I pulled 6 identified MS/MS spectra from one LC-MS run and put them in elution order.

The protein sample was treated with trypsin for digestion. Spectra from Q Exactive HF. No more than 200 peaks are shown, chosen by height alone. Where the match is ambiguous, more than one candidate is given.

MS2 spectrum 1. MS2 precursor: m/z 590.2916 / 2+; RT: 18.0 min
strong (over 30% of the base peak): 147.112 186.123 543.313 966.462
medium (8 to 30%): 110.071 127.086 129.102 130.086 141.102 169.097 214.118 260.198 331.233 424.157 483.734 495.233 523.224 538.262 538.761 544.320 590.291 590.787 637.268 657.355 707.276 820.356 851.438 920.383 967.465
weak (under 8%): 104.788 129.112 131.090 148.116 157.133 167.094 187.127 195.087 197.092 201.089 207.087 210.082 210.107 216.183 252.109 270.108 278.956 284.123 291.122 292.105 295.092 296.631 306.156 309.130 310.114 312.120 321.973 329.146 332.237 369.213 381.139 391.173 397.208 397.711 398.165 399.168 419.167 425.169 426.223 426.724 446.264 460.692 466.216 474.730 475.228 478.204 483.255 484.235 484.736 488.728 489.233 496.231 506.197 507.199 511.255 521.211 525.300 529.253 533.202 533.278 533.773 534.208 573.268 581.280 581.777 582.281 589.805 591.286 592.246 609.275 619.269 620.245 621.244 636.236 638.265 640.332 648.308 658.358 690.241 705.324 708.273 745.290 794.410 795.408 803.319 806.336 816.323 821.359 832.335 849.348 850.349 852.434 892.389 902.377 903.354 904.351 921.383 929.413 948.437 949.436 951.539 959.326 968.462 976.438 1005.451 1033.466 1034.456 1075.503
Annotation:
110.071 imm. H
129.102 y1-H2O
130.086 y1-NH3
131.090 y1-NH3 isotope
147.112 y1
148.116 y1 isotope
167.094 internal GH-CO
186.123 a2
187.127 a2 isotope
195.087 internal GH
197.092 b2-NH3
214.118 b2
252.109 internal HN
260.198 y2
284.123 internal PDA
309.130 internal GHN
310.114 internal DGH
312.120 b3-NH3
329.146 b3
331.233 y3
332.237 y3 isotope
397.208 internal PDAI
398.165 internal NPDA
399.168 internal NPDA isotope
424.157 internal DGHN
426.223 y8²⁺
426.724 y8²⁺ isotope
446.264 y4
460.692 b9²⁺
474.730 y9-H2O²⁺
475.228 y9-NH3²⁺
483.734 y9²⁺
484.235 y9²⁺ isotope
484.736 y9²⁺ 2nd isotope
495.233 a5
506.197 b5-NH3
523.224 b5
525.300 y5-H2O
543.313 y5
544.320 y5 isotope
581.280 p-H2O²⁺
581.777 p-NH3²⁺
582.281 p-NH3²⁺ isotope
590.291 p²⁺
609.275 a6
620.245 b6-NH3
621.244 b6-NH3 isotope
637.268 b6
640.332 y6-NH3
657.355 y6
658.358 y6 isotope
794.410 y7
795.408 y7 isotope
849.348 b8
850.349 b8 isotope
851.438 y8
852.434 y8 isotope
892.389 a9
902.377 b9-H2O
903.354 b9-NH3
904.351 b9-NH3 isotope
920.383 b9
921.383 b9 isotope
966.462 y9
967.465 y9 isotope
968.462 y9 2nd isotope
1033.466 b10
Potential peptides:
  NVDGHNPDAIK: confident
Mods: none; Error: +0.5 ppm

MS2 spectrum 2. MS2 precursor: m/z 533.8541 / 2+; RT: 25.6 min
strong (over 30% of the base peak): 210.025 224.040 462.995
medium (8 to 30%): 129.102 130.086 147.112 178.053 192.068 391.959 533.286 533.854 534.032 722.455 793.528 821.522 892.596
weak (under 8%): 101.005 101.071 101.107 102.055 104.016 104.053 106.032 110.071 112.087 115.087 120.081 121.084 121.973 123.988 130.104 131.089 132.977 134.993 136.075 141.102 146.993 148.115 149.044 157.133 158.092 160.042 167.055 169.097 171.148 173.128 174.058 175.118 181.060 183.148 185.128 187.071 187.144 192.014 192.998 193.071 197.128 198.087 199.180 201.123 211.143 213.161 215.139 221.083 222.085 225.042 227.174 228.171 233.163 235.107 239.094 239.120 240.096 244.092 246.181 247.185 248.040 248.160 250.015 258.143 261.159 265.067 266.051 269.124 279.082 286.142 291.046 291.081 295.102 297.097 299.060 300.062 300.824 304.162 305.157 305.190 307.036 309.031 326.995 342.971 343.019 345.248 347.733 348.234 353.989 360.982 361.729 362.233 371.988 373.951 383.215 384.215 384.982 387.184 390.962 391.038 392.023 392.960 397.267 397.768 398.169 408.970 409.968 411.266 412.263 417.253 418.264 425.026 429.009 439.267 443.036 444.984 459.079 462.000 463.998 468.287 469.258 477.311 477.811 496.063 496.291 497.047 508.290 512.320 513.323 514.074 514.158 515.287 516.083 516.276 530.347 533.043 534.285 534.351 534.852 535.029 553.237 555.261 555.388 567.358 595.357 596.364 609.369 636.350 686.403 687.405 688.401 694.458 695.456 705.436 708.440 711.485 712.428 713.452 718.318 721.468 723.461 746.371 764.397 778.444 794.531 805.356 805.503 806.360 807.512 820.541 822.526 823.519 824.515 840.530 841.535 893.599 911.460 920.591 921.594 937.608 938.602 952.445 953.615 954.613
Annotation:
101.107 imm. K
102.055 imm. E
112.087 imm. R-NH3
129.102 y1-H2O
130.086 y1-NH3
130.104 y1-H2O isotope
131.089 y1-NH3 isotope
147.112 y1
148.115 y1 isotope
199.180 a2
227.174 b2
228.171 y2-H2O
246.181 y2
247.185 y2 isotope
305.190 b5²⁺
345.248 y3
347.733 y6-NH3²⁺
348.234 y6-NH3²⁺ isotope
361.729 b6²⁺
362.233 b6²⁺ isotope
411.266 b7²⁺
477.311 y8²⁺
477.811 y8²⁺ isotope
512.320 b4
513.323 b4 isotope
533.854 p²⁺
534.351 p²⁺ isotope
534.852 p²⁺ 2nd isotope
555.388 y5
609.369 b5
694.458 y6-NH3
695.456 y6-NH3 isotope
705.436 b6-NH3
711.485 y6
722.455 b6
723.461 b6 isotope
793.528 a7
794.531 a7 isotope
821.522 b7
822.526 b7 isotope
840.530 y7
841.535 y7 isotope
892.596 a8
893.599 a8 isotope
920.591 b8
921.594 b8 isotope
953.615 y8
954.613 y8 isotope
Potential peptides:
  LIERPIVVK: confident
Mods: none; Error: +2.5 ppm

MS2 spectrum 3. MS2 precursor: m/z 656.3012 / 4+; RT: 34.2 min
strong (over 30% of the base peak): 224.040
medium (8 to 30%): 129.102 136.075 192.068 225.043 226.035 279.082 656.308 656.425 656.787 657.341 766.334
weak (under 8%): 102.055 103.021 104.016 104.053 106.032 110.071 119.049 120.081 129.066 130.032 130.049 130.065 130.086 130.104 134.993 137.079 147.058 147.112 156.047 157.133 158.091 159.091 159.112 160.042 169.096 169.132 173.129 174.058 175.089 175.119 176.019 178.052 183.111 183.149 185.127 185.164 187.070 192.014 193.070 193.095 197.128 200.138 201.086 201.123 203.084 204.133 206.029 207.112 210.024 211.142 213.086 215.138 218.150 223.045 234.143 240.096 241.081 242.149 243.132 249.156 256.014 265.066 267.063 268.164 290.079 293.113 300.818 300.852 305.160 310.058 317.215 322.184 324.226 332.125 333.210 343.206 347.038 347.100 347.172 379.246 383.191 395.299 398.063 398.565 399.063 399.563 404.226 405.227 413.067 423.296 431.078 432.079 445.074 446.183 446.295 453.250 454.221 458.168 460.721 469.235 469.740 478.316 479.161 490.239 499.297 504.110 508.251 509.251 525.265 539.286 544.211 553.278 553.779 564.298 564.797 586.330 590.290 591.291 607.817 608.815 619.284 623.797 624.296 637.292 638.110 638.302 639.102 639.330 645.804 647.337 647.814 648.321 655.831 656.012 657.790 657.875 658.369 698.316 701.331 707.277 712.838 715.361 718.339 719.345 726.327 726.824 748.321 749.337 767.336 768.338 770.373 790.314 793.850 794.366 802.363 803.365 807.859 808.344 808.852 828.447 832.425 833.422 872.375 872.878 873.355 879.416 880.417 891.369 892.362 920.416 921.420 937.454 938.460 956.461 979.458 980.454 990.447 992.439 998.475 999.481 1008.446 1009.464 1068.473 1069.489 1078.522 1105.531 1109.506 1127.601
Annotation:
102.055 imm. E
110.071 imm. H
120.081 imm. F
136.075 imm. Y
137.079 imm. Y isotope
158.091 y1-NH3
175.119 y1
305.160 y2-NH3
322.184 y2
379.246 b3
460.721 b8-NH3²⁺
469.235 b8²⁺
469.740 b8²⁺ isotope
478.316 b4
490.239 y4-H2O
508.251 y4
509.251 y4 isotope
553.278 b10²⁺
553.779 b10²⁺ isotope
619.284 y5-H2O
637.292 y5
726.327 b13²⁺
726.824 b13²⁺ isotope
748.321 y6-H2O
766.334 y6
767.336 y6 isotope
768.338 y6 2nd isotope
807.859 b14²⁺
872.375 b15²⁺
872.878 b15²⁺ isotope
879.416 y7
880.417 y7 isotope
891.369 y15-H2O²⁺
920.416 b16-NH3²⁺
937.454 b8
938.460 b8 isotope
990.447 y8-H2O
1008.446 y8
Potential peptides:
  KLHVC[+71.0371]GNNPAC[+71.0371]DGYEIEEGEFR: probable

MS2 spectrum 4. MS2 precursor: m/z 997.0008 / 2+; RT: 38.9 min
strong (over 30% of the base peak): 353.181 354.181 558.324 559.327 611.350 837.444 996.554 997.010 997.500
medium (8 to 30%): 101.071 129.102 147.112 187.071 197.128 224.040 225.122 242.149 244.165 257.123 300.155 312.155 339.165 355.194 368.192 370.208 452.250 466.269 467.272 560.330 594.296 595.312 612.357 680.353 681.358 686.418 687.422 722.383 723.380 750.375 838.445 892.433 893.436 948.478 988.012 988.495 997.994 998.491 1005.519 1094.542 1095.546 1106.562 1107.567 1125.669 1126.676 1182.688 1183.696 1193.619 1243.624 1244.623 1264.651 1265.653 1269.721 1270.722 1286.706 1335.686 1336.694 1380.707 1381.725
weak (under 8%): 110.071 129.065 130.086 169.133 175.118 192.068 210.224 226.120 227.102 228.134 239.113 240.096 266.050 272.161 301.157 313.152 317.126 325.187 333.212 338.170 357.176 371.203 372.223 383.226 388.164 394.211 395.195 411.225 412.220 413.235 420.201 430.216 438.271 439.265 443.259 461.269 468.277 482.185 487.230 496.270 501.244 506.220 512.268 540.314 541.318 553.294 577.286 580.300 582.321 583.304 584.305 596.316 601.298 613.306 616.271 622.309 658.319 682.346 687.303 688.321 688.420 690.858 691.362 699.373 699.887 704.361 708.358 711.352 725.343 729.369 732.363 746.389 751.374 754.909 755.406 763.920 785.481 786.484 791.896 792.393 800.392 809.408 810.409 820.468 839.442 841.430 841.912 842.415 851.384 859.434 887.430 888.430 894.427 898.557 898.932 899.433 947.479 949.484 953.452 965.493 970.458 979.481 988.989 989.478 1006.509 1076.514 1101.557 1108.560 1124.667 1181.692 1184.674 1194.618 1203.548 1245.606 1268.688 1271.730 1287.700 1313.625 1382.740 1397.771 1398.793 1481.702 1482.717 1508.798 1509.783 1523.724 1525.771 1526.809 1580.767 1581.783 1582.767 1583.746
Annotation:
101.071 imm. Q
129.102 y1-H2O
130.086 y1-NH3
147.112 y1
187.071 b2
228.134 internal LGG
242.149 internal AAV
244.165 y2
272.161 a3
300.155 b3
301.157 b3 isotope
317.126 internal GGMA
339.165 internal VEQ-H2O
355.194 y3-NH3
357.176 internal VEQ
368.192 internal PAAQ
372.223 y3
413.235 b4
443.259 y4
452.250 b5-H2O
611.350 y6
612.357 y6 isotope
658.319 b7
711.352 b8-H2O
722.383 y7-H2O
723.380 y7-H2O isotope
800.392 b9
837.444 y8
838.445 y8 isotope
839.442 y8 2nd isotope
948.478 y9-NH3
949.484 y9-NH3 isotope
988.495 p-NH3²⁺
988.989 p-NH3²⁺ isotope
997.010 p²⁺
1094.542 y10
1095.546 y10 isotope
1193.619 y11
1194.618 y11 isotope
1264.651 y12
1265.653 y12 isotope
1335.686 y13
1336.694 y13 isotope
1580.767 y16
1581.783 y16 isotope
Potential peptides:
  GEILGGMAAVEQPEPAAQPK: probable
Mods: none; Error: -5.8 ppm

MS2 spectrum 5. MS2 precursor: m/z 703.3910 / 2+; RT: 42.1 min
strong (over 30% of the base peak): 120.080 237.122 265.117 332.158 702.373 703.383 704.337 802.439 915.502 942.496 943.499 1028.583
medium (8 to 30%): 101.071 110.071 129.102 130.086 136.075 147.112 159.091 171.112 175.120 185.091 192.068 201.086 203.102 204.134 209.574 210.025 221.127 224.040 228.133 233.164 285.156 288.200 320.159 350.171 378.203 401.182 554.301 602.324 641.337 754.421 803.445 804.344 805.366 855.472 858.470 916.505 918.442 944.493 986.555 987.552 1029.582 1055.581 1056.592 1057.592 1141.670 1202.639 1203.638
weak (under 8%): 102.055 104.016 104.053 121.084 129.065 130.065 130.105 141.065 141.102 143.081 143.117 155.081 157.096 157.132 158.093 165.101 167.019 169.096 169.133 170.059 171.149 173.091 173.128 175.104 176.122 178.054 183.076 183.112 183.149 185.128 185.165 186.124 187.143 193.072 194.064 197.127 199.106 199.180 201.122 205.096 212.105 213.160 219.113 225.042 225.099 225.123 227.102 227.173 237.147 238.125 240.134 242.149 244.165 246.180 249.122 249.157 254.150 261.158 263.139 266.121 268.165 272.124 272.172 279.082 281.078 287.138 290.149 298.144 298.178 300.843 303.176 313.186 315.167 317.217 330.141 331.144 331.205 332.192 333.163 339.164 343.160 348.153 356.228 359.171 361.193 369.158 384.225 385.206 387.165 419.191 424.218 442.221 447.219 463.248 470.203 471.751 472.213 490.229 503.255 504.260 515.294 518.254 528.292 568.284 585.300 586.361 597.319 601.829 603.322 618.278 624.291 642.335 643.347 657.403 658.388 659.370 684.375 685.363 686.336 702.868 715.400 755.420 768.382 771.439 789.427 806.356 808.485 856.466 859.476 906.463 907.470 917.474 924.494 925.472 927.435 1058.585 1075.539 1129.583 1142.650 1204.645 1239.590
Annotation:
101.071 imm. Q
129.102 y1-H2O
130.086 y1-NH3
130.105 y1-H2O isotope
136.075 imm. Y
147.112 y1
186.124 y2-H2O
204.134 y2
237.122 a2
238.125 a2 isotope
265.117 b2
266.121 b2 isotope
315.167 y3-NH3
332.192 y3
378.203 b3
601.829 b10²⁺
685.363 b6-H2O
915.502 y8
916.505 y8 isotope
1028.583 y9
1029.582 y9 isotope
1141.670 y10
1202.639 b10
1203.638 b10 isotope
1204.645 b10 2nd isotope
Potential peptides:
  TYLLPDKSRQGK: probable
Mods: none; Error: -3.6 ppm; Protein match: Synaptotagmin-like protein 4 (Sytl4, A0A1U7Q871); Position in protein: 396-407
Likely co-fragmented peptide: TTFISTISHELR, charge 2, m/z 702.88; its peaks: y1 175.120, b2 203.102, y2 288.200, b3 350.171, y4 554.301, y5 641.337, y6 754.421, y7 855.472, y8 942.496, y9 1055.581

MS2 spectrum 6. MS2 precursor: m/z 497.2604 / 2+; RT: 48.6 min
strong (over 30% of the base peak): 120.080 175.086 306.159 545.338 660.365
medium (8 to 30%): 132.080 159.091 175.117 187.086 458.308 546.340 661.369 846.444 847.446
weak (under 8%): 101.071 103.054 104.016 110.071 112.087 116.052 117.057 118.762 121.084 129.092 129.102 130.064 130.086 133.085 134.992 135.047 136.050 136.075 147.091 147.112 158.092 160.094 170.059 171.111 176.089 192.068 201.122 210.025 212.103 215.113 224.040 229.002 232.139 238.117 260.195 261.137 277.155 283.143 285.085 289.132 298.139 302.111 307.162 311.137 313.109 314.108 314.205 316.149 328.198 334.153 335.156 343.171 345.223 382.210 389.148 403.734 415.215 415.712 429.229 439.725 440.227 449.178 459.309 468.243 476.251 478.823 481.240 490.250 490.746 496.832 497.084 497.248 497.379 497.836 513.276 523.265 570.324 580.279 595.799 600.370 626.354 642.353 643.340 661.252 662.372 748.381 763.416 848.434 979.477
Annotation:
112.087 imm. R-NH3
120.080 imm. F
121.084 imm. F isotope
158.092 y1-NH3
159.091 imm. W
160.094 imm. W isotope
171.111 internal LG
175.117 y1
201.122 internal SL
215.113 y2-NH3
232.139 y2
298.139 internal DSL-H2O
302.111 internal WD
306.159 a2
307.162 a2 isotope
314.205 internal SLL
316.149 internal DSL
328.198 y3-NH3
334.153 b2
335.156 b2 isotope
345.223 y3
415.215 y7-NH3²⁺
429.229 internal DSLL
449.178 b3
458.308 y4
459.309 y4 isotope
545.338 y5
546.340 y5 isotope
642.353 y6-H2O
643.340 y6-NH3
660.365 y6
661.369 y6 isotope
662.372 y6 2nd isotope
846.444 y7
847.446 y7 isotope
Potential peptides:
  FWDSLLGR: confident
Mods: none; Error: -1.7 ppm
Likely co-fragmented peptide: RADAVLHDTPNILYFIK, charge 4, m/z 497.28; its peaks: y1 147.112, y2 260.195, b3 343.171, b5 513.276, y4 570.324, b7 763.416